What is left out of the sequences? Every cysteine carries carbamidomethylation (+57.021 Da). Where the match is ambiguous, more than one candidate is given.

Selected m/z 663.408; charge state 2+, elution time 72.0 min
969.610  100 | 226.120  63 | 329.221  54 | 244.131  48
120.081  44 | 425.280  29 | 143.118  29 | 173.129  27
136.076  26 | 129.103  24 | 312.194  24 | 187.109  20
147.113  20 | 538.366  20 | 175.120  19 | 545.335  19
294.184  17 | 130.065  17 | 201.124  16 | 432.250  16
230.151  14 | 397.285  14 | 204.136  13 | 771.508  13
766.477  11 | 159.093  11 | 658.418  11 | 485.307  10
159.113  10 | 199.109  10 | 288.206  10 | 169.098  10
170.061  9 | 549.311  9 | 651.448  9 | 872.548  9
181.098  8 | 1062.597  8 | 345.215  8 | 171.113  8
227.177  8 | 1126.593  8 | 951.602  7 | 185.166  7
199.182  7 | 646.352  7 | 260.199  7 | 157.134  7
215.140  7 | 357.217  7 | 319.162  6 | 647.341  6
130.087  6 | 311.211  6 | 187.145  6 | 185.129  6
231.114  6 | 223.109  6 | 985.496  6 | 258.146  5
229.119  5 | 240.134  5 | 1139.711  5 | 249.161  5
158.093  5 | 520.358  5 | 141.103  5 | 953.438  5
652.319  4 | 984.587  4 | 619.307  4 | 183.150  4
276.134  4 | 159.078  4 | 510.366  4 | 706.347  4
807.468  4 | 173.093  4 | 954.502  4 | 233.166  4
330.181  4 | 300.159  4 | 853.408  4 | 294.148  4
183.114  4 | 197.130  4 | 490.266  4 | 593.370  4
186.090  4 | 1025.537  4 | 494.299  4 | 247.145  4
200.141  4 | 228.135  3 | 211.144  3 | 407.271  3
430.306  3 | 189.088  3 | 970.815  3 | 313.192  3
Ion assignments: none made
Match: unidentified

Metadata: The protein sample was treated with trypsin for digestion. Acquired on Orbitrap Fusion Lumos.